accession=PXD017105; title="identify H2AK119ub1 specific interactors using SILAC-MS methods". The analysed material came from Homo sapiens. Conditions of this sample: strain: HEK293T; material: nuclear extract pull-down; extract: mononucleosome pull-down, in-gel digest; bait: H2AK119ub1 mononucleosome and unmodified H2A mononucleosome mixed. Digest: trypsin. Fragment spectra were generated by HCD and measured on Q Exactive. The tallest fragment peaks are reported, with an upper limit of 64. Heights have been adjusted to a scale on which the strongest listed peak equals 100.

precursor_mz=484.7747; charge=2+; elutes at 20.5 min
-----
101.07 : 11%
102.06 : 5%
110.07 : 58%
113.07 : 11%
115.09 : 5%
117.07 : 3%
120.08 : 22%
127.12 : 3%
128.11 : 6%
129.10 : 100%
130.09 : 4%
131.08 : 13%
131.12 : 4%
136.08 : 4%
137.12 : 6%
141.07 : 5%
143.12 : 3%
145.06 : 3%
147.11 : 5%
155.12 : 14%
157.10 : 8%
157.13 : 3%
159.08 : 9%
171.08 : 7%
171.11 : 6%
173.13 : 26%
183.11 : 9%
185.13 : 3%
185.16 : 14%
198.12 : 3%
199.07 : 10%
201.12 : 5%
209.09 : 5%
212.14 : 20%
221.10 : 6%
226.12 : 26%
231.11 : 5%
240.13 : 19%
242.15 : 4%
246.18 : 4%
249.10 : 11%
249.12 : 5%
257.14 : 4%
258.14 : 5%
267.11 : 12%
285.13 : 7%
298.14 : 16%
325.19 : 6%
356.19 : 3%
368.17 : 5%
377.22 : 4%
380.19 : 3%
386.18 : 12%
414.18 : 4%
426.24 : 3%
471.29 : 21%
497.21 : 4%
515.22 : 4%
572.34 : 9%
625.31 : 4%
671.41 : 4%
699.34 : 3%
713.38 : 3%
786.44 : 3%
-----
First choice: [Delta:H(2)C(2)]-VGDVTPQVK
Match confidence: 0.40
Could also be: none in contention
Assigned peaks: y1-H2O (129.10), y4 (471.29), b3 (298.14), a2 (155.12), imm Q (101.07), b2 (183.11), y5 (572.34), y1 (147.11), y6 (671.41), y1-NH3 (130.09), y2 (246.18), y7 (786.44)